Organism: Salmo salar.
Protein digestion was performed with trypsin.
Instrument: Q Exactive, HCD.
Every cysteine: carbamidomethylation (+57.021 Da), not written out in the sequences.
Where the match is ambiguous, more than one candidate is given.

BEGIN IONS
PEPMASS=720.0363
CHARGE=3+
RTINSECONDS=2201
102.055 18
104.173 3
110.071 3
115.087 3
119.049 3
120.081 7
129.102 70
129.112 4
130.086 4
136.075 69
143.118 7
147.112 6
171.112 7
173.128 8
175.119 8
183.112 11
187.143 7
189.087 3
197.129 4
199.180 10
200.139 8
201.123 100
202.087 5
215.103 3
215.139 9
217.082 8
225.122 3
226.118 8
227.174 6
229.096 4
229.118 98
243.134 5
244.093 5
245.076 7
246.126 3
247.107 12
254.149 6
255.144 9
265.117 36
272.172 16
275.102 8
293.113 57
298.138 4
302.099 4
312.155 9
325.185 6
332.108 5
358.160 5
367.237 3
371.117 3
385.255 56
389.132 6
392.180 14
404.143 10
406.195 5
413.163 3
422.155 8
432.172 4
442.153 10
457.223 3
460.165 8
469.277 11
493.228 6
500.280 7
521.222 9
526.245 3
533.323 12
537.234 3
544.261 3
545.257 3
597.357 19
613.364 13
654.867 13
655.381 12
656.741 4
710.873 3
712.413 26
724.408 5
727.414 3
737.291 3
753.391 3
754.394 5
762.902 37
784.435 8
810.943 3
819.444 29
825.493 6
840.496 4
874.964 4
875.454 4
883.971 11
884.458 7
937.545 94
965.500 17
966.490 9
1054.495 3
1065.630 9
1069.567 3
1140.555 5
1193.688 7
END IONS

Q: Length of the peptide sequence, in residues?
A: 19 residues.

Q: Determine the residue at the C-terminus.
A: Arginine (R).

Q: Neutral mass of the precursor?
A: Applying (m/z − 1.00728) × 3 yields 2157.087 Da.

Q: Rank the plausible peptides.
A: VEYELSEDGAKPQVLDLPR
Estimated confidence: near certain

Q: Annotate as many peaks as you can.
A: 201.123 (a2), 229.118 (b2), 937.545 (y8), 136.075 (imm Y), 293.113 (int. EY), 385.255 (y3), 762.902 (y14^2), 265.117 (int. EY-CO), 819.444 (y15^2), 597.357 (y11^2), 102.055 (imm E), 965.500 (y17^2), 272.172 (y2), 392.180 (b3), 654.867 (y12^2), 613.364 (y5), 533.323 (y9^2), 883.971 (y16^2), 469.277 (y8^2), 404.143 (int. EYE-H2O), 521.222 (b4), 215.139 (int. EL-CO), 1065.630 (y9), 255.144 (y2-NH3), 217.082 (int. SE), 422.155 (int. EYE), 200.139 (int. AK), 275.102 (int. EY-H2O), 175.119 (y1), 226.118 (int. PQ), 245.076 (int. ED), 500.280 (y4), 1193.688 (y11), 493.228 (a4), 325.185 (int. PQV), 389.132 (int. SEDG), 244.093 (int. DGA), 243.134 (int. EL), 406.195 (int. YEL), 332.108 (int. SED), 754.394 (y14-NH3^2), 840.496 (y7), 875.454 (y16-NH3^2), 302.099 (int. EDG), 874.964 (y16-H2O^2), 129.112 (imm R), 810.943 (y15-NH3^2), 189.087 (int. SE-CO), 225.122 (int. EL-H2O), 710.873 (y13-NH3^2)

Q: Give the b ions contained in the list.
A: b2, b3 and b4.

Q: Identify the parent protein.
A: Fibronectin (LOC106593628, A0ABM3D587), residues 759 to 777; it is shared, with other genes numbering 1.

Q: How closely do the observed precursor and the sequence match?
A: Theoretical m/z = 720.0391, thus error = -3.8 ppm.

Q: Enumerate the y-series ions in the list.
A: y1, y2, y3, y4, y5, y7, y8, y9, y11, y12, y14, y15, y16 and y17.